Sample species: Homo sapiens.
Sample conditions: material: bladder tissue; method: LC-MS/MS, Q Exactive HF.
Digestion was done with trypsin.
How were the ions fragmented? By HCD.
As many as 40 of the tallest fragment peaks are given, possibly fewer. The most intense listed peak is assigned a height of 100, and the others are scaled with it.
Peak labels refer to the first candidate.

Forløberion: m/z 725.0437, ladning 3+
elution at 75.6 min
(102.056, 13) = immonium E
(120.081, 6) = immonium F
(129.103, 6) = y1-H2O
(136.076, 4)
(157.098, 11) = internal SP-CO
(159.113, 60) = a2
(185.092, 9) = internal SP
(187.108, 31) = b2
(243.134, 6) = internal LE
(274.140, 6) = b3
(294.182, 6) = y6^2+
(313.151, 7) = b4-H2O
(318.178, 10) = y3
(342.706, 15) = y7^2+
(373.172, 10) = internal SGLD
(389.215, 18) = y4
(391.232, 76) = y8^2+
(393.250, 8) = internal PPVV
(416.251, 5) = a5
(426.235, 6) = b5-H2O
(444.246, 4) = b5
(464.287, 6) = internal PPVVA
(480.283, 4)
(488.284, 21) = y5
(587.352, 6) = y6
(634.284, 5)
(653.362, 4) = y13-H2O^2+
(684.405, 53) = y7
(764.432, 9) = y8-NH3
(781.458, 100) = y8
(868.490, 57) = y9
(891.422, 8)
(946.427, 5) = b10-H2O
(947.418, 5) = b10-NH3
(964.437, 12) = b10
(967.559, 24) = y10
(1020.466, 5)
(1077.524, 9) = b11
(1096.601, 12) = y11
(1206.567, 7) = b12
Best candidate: SVSGLDSFGNLEVSPPVVANGK
Probability: 99%
Runners-up: n/a
Modifications: none
Calculated mass: 2172.1063 Da
Source protein: Protein-arginine deiminase type-3 (PADI3, Q9ULW8)
Position in protein: 400-421
Organism: Homo sapiens
Neutral mass: 2172.109 Da